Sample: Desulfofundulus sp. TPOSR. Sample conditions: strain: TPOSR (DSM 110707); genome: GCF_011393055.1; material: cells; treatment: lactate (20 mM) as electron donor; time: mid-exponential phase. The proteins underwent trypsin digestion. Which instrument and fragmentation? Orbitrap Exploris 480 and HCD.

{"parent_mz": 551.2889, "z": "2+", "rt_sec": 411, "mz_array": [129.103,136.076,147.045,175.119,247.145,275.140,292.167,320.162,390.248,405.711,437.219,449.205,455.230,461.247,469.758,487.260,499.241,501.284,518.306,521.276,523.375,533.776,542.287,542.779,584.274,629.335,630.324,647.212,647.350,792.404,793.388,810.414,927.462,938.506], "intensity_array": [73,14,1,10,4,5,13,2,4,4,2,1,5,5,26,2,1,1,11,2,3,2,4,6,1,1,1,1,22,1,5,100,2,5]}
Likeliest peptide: YKYEQSKR (confidence 99%)
Calculated mass: 1100.5615 Da
Precursor mass error: +1.6 ppm
Explained intensity: 73%
Peak identities: 136.076: Imm-Y; 175.119: y1+; 275.140: b2-NH3+; 292.167: b2+; 390.248: y3+; 405.711: y6++; 437.219: b3-H2O+; 455.230: b3+; 461.247: y7-NH3++; 469.758: y7++; 501.284: y4-NH3+; 518.306: y4+; 542.287: p-H2O++; 542.779: p-NH3++; 584.274: b4+; 629.335: y5-H2O+; 630.324: y5-NH3+; 647.350: y5+; 792.404: y6-H2O+; 793.388: y6-NH3+; 810.414: y6+; 927.462: b7+; 938.506: y7+